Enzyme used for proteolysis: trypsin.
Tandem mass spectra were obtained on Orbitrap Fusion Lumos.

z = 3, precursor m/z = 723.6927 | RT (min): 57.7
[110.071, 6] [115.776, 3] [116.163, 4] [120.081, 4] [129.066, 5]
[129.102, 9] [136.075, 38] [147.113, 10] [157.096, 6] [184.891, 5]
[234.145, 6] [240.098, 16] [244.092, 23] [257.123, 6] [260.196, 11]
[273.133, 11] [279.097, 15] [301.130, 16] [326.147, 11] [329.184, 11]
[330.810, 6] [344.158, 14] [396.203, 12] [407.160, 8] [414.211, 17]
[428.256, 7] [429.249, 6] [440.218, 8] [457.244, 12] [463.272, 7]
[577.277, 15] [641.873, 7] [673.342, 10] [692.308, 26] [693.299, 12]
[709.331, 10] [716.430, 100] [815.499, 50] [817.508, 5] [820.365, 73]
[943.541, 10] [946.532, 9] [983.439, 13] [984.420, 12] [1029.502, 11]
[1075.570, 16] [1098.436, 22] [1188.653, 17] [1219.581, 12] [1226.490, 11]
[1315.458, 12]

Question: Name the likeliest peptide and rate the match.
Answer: {"HYLYDQYDQQVGANTIIK": "almost certain"}

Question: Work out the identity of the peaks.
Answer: 110.071 = immonium H | 129.066 = internal GA | 129.102 = y1-H2O | 136.075 = immonium Y | 147.113 = y1 | 157.096 = internal VG | 244.092 = internal DQ | 257.123 = internal QQ | 260.196 = y2 | 273.133 = a2 | 279.097 = internal YD | 301.130 = b2 | 329.184 = internal NTI | 344.158 = internal GANT | 396.203 = b3-H2O | 414.211 = b3 | 440.218 = internal YLY | 463.272 = y9-H2O 2+ | 577.277 = b4 | 692.308 = b5 | 716.430 = y7 | 815.499 = y8 | 820.365 = b6 | 943.541 = y9 | 983.439 = b7 | 1098.436 = b8 | 1226.490 = b9

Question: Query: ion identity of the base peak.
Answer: m/z 716.430 is y7: the last 7 residues (GANTIIK), charge 1+.

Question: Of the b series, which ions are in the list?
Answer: b2, b3, b4, b5, b6, b7, b8 and b9.

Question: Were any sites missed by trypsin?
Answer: No.